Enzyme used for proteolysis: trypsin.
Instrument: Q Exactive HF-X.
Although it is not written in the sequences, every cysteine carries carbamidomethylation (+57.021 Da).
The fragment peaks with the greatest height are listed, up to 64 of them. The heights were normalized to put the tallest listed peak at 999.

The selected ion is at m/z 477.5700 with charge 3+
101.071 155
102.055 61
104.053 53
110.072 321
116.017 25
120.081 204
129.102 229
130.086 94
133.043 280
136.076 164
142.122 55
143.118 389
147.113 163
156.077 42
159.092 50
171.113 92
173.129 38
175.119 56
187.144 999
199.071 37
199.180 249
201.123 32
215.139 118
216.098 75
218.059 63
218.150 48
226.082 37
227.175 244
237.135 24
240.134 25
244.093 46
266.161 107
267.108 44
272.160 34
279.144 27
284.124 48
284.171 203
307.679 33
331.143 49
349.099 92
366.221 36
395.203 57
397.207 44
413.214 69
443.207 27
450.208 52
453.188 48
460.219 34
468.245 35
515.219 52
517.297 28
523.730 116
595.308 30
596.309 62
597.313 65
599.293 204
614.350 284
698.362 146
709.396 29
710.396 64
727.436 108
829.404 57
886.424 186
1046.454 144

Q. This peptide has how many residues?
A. Its length is 12 residues.

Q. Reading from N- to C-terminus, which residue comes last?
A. Lysine, written K.

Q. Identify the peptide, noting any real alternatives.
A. TLGLCGMVWEHK (confidence 99%)

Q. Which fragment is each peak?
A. 187.144 is a2 | 143.118 is int. LG-CO | 110.072 is imm(H) | 133.043 is imm(C(cam)) | 129.102 is y1-H2O | 599.293 is y4 | 284.171 is y2 | 886.424 is y7 | 147.113 is y1 | 698.362 is y5 | 1046.454 is y8 | 215.139 is b2 | 523.730 is y8(2+) | 266.161 is y2-H2O | 130.086 is y1-NH3 | 349.099 is int. CGM | 171.113 is int. LG | 413.214 is y3 | 218.059 is int. CG | 102.055 is imm(E) | 829.404 is y6 | 395.203 is y3-H2O | 104.053 is imm(M) | 515.219 is y8-NH3(2+) | 159.092 is imm(W) | 331.143 is int. GLC | 453.188 is int. WEH | 267.108 is int. EH | 272.160 is b3